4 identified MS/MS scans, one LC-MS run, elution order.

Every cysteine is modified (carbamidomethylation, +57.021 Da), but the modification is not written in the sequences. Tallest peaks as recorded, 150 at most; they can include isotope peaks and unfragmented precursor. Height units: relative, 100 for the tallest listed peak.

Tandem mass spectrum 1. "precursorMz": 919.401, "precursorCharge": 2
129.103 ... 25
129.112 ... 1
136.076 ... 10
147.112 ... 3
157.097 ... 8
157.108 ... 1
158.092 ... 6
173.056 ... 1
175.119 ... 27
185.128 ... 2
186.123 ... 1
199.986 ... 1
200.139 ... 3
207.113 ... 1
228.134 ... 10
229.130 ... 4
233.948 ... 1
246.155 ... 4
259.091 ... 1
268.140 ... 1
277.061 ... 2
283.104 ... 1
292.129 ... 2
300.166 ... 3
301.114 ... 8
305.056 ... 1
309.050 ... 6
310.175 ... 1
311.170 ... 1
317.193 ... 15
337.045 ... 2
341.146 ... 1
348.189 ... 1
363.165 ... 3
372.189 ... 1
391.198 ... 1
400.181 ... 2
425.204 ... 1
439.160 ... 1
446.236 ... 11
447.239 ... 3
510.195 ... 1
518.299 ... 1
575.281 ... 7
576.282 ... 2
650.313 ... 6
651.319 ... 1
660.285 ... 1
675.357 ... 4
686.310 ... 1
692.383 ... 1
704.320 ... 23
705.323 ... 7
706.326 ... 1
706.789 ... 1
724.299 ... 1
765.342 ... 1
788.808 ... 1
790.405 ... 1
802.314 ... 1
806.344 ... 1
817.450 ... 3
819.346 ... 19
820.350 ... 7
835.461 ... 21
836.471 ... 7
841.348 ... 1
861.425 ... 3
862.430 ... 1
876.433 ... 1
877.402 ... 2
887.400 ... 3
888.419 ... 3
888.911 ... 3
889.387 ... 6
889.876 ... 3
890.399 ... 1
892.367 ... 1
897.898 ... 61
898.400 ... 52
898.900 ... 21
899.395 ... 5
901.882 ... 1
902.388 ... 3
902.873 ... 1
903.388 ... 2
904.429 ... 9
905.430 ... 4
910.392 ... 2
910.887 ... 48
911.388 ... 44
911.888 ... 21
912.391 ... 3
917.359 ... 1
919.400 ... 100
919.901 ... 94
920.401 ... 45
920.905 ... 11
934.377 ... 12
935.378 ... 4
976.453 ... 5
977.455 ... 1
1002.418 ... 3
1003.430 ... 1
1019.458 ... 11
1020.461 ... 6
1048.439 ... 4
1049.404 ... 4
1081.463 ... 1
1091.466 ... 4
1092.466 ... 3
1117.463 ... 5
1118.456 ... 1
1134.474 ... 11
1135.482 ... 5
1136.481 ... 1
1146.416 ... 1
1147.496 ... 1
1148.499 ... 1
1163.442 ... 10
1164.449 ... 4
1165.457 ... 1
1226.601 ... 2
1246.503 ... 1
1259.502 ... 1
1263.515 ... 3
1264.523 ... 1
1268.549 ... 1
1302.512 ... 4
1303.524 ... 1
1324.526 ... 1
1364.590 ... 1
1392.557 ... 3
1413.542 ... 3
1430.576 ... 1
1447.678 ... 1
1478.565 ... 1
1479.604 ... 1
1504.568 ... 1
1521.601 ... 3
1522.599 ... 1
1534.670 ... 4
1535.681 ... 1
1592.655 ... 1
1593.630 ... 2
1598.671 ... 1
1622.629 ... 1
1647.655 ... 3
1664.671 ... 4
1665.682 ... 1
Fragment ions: 175.119 y1 | 246.155 y2 | 317.193 y3 | 446.236 y4 | 575.281 y5 | 704.320 y6 | 819.346 y7 | 934.377 y8 | 1049.404 y9 | 1163.442 y10 | 660.285 y11^2+ | 724.299 y12^2+ | 841.348 y14^2+ | 157.097 b1 | 228.134 b2 | 391.198 b3 | 675.357 b5 | 904.429 b7 | 1019.458 b8 | 1134.474 b9 | 1263.515 b10 | 1392.557 b11 | 1521.601 b12 | 1592.655 b13 | 157.108 y1-H2O | 158.092 y1-NH3 | 229.130 y2-NH3 | 300.166 y3-NH3 | 686.310 y6-H2O | 802.314 y7-NH3 | 917.359 y8-NH3 | 1146.416 y10-NH3 | 1302.512 y11-NH3 | 1430.576 y12-NH3 | 1593.630 y13-NH3 | 1664.671 y14-NH3 | 887.400 b7-NH3 | 1002.418 b8-NH3 | 1117.463 b9-NH3 | 1246.503 b10-NH3 | 1504.568 b12-NH3 | 129.103 a1 | 200.139 a2 | 876.433 a7 | 910.392 precursor-H2O^2+ | 910.887 precursor-NH3^2+ | 919.400 precursor^2+ | 259.091 EE internal | 292.129 YQ internal | 363.165 AYQ internal | 129.112 imm R | 136.076 imm Y | 447.239 y4 13C | 576.282 y5 13C | 705.323 y6 13C | 706.326 y6 13C2 | 820.350 y7 13C | 905.430 b7 13C | 911.388 precursor-NH3^2+ 13C | 911.888 precursor-NH3^2+ 13C2 | 912.391 precursor-NH3^2+ 13C3 | 919.901 precursor^2+ 13C | 920.401 precursor^2+ 13C2 | 920.905 precursor^2+ 13C3 | 935.378 y8 13C | 1003.430 b8-NH3 13C | 1020.461 b8 13C | 1135.482 b9 13C | 1136.481 b9 13C2 | 1164.449 y10 13C | 1165.457 y10 13C2 | 1264.523 b10 13C | 1303.524 y11-NH3 13C | 1522.599 b12 13C | 1665.682 y14-NH3 13C
Call: [Carbamyl]-IAYQRNDDDEEEAAR - high, 99%

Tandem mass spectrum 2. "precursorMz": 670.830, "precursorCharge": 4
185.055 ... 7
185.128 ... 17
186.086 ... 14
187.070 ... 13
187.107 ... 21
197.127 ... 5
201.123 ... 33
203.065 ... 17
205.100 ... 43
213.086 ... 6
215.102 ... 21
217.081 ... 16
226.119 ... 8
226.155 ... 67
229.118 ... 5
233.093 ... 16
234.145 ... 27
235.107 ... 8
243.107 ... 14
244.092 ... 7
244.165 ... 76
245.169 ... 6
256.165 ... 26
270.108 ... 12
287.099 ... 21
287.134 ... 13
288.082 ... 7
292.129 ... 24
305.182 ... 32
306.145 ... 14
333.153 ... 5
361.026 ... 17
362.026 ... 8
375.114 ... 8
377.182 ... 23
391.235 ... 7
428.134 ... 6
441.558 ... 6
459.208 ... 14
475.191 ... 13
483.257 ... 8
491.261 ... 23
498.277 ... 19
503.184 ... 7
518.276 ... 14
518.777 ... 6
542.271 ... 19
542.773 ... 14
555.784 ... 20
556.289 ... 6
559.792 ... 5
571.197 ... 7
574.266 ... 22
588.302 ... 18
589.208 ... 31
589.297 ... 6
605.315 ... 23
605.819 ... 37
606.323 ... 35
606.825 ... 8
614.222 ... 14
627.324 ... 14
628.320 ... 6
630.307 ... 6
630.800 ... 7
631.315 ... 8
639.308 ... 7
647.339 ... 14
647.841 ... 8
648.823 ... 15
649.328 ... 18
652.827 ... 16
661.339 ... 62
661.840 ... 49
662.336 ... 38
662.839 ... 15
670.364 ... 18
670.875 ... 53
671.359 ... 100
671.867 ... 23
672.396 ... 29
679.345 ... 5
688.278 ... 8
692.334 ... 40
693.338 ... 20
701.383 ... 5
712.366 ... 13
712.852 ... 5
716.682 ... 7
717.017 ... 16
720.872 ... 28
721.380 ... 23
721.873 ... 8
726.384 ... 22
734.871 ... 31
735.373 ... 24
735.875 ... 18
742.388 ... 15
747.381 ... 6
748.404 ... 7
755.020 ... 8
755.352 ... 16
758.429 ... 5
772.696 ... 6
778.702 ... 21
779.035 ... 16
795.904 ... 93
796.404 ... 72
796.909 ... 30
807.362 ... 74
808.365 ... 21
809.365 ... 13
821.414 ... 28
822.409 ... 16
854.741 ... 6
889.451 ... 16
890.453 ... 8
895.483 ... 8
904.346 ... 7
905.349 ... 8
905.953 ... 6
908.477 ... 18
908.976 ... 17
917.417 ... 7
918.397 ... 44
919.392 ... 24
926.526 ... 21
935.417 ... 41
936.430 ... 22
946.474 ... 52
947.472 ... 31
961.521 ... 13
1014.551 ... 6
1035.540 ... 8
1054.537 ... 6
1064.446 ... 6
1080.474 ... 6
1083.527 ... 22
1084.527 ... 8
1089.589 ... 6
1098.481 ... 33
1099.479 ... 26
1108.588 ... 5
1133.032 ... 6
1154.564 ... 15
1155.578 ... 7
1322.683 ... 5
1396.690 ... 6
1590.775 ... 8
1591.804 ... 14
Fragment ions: 234.145 y2 | 305.182 y3 | 491.261 y4 | 692.334 y6 | 807.362 y7 | 935.417 y8 | 1098.481 y9 | 233.093 b2 | 475.191 b4 | 574.266 b5 | 1035.540 b9 | 518.276 b9^2+ | 661.339 b12^2+ | 734.871 b13^2+ | 917.417 y8-H2O | 918.397 y8-NH3 | 459.208 y8-H2O^2+ | 1080.474 y9-H2O | 821.414 b7-H2O | 559.792 b10-H2O^2+ | 588.302 b11-H2O^2+ | 652.827 b12-NH3^2+ | 205.100 a2 | 287.134 TGQ internal | 333.153 GQF internal | 483.257 PVTGQ internal | 503.184 DSNW internal | 518.777 b9^2+ 13C | 661.840 b12^2+ 13C | 662.336 b12^2+ 13C2 | 662.839 b12^2+ 13C3 | 693.338 y6 13C | 735.373 b13^2+ 13C | 735.875 b13^2+ 13C2 | 808.365 y7 13C | 809.365 y7 13C2 | 919.392 y8-NH3 13C | 1099.479 y9 13C
Call: TMQNVKHPVTGQFLYQDSNWASK with an M+1 precursor - fairly high, 90%

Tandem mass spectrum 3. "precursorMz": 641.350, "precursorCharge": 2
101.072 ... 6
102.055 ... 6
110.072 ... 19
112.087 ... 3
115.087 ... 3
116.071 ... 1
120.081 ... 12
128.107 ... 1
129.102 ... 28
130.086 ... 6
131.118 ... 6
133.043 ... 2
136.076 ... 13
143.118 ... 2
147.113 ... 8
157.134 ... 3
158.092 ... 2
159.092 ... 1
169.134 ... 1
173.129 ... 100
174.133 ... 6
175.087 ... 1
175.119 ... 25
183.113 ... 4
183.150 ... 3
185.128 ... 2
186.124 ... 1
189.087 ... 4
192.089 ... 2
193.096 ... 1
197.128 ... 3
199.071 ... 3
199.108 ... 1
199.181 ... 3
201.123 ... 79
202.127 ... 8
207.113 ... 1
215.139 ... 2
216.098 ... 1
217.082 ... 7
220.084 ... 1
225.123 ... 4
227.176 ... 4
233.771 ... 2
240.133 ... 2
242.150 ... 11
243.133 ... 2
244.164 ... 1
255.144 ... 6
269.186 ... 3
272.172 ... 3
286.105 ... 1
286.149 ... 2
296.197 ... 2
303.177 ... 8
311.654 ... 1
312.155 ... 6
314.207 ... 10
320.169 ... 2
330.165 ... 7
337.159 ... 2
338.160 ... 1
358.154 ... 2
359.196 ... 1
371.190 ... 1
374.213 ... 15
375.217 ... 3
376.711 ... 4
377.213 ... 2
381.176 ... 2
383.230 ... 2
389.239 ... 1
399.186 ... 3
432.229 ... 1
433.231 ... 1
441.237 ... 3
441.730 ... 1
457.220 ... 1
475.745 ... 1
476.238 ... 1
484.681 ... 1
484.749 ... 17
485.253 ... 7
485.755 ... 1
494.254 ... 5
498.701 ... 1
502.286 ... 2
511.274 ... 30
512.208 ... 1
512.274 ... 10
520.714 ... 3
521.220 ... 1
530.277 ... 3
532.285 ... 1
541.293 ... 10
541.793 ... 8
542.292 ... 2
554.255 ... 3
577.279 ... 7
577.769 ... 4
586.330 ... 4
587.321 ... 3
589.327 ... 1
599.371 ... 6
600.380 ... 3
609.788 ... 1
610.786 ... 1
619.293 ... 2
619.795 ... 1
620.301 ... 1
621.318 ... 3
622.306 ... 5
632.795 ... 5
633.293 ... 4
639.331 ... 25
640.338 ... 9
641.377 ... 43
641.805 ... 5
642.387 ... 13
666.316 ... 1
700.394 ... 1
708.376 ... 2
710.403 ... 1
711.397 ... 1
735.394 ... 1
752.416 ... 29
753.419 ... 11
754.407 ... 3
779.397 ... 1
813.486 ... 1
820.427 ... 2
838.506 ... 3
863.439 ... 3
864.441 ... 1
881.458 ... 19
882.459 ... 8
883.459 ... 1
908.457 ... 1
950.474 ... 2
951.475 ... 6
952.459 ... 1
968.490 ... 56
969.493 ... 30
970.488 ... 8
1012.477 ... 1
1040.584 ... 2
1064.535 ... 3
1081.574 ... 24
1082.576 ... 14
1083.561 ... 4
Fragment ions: 175.119 y1 | 303.177 y2 | 374.213 y3 | 511.274 y4 | 639.331 y5 | 320.169 y5^2+ | 752.416 y6 | 376.711 y6^2+ | 881.458 y7 | 441.237 y7^2+ | 968.490 y8 | 484.749 y8^2+ | 1081.574 y9 | 541.293 y9^2+ | 201.123 b2 | 314.207 b3 | 530.277 b5 | 158.092 y1-NH3 | 286.149 y2-NH3 | 622.306 y5-NH3 | 311.654 y5-NH3^2+ | 735.394 y6-NH3 | 432.229 y7-H2O^2+ | 950.474 y8-H2O | 475.745 y8-H2O^2+ | 476.238 y8-NH3^2+ | 532.285 y9-H2O^2+ | 183.113 b2-H2O | 296.197 b3-H2O | 383.230 b4-H2O | 173.129 a2 | 502.286 a5 | 189.087 SE-CO internal | 199.071 SE-H2O internal | 199.181 LL-CO internal | 215.139 EL-CO internal | 217.082 SE internal | 225.123 EL-H2O internal | 227.176 LL internal | 242.150 LQ internal | 243.133 EL internal | 312.155 LSE-H2O internal | 330.165 LSE internal | 337.159 QHA internal | 371.190 ELQ internal | 101.072 imm Q | 102.055 imm E | 110.072 imm H | 112.087 imm R-NH3 | 174.133 a2 13C | 202.127 b2 13C | 375.217 y3 13C | 377.213 y6^2+ 13C | 485.253 y8^2+ 13C | 485.755 y8^2+ 13C2 | 512.274 y4 13C | 541.793 y9^2+ 13C | 542.292 y9^2+ 13C2 | 640.338 y5 13C | 753.419 y6 13C | 882.459 y7 13C | 883.459 y7 13C2 | 969.493 y8 13C | 970.488 y8 13C2 | 1082.576 y9 13C
Call: SLLSELQHAQR - high, 99%

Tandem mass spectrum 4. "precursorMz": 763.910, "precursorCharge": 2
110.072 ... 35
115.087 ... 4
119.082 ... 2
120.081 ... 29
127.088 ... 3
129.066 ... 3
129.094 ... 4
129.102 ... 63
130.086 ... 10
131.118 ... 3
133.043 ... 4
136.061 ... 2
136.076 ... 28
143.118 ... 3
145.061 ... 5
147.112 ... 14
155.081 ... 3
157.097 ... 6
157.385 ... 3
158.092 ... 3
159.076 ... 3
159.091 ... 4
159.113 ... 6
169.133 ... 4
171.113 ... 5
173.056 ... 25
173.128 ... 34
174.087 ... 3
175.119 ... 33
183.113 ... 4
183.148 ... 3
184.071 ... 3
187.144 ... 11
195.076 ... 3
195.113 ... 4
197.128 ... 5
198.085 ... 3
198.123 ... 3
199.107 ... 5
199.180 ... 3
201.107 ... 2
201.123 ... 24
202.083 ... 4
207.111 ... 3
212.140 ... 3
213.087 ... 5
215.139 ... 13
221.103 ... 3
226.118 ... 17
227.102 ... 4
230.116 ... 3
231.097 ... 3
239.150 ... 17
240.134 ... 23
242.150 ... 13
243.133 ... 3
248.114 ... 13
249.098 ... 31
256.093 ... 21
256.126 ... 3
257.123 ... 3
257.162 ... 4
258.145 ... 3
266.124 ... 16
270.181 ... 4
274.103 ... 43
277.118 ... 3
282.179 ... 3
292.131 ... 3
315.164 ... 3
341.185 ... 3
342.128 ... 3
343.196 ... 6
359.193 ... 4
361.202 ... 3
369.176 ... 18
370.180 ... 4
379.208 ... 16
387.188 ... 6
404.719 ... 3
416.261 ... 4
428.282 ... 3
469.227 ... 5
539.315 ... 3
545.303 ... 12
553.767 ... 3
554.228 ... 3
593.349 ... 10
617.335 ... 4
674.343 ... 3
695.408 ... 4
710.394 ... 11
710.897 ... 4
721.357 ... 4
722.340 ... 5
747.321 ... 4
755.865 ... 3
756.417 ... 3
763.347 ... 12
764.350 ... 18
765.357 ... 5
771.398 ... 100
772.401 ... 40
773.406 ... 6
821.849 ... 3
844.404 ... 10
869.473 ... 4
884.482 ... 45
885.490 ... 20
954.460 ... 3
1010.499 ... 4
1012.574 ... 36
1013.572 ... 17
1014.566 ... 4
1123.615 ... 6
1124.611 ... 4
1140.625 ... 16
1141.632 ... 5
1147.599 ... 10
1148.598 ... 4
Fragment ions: 175.119 y1 | 416.261 y3 | 545.303 y4 | 674.343 y5 | 771.398 y6 | 884.482 y7 | 1012.574 y8 | 1140.625 y9 | 173.056 b1 | 274.103 b2 | 387.188 b3 | 756.417 b6 | 158.092 y1-NH3 | 1123.615 y9-NH3 | 256.093 b2-H2O | 369.176 b3-H2O | 145.061 a1 | 359.193 a3 | 343.196 TLQ internal | 469.227 LPEE internal | 370.180 b3-H2O 13C | 772.401 y6 13C | 773.406 y6 13C2 | 885.490 y7 13C | 1013.572 y8 13C | 1124.611 y9-NH3 13C | 1141.632 y9 13C
Call: [Carbamyl]-ETLQKLPEEIQR - high, 99%

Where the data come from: The material is from Homo sapiens. The digestion used trypsin. Fragmentation | HCD.